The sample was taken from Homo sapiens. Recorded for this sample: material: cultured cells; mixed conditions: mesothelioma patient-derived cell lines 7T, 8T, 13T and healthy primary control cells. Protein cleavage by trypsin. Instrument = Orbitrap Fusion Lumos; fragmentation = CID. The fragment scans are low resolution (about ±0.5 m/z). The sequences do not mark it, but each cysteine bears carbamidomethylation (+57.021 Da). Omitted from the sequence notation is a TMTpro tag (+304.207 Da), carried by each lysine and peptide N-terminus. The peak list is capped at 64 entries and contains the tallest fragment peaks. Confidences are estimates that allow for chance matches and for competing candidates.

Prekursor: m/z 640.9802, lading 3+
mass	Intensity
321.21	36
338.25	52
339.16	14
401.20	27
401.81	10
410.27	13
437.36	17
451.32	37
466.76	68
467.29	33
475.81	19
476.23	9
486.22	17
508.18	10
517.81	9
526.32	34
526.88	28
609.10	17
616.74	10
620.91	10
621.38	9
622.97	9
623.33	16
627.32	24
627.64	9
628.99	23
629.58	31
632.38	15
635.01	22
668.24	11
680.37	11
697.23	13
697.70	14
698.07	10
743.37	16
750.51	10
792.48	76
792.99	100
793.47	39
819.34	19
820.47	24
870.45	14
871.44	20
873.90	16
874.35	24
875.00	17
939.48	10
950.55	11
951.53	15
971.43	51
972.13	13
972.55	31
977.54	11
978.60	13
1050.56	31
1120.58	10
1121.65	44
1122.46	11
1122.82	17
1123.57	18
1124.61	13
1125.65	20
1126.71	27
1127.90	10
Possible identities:
1) DTQTSITDSCAVYR, probability 0.99
Modified residues: only the fixed ones
Monoisotopic mass: 1919.9219 Da
Precursor error: -1.7 ppm
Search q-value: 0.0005
Protein's organism: Homo sapiens
Neutral mass: 1919.919 Da
Stretches of unproven order: D1-T4, S5-I6, D8-S9
Peak identities:
b12^2	792.48
y2	338.25
y8	971.43
b7^2	526.32
b9^2	627.32
b5-NH3	820.47
b5-H2O	819.34
y3	437.36
y8^2	486.22
b13^2	873.90
b3-NH3	632.38
y7	870.45
b6	950.55
y5	668.24
y4	508.18
b4	750.51
a3	621.38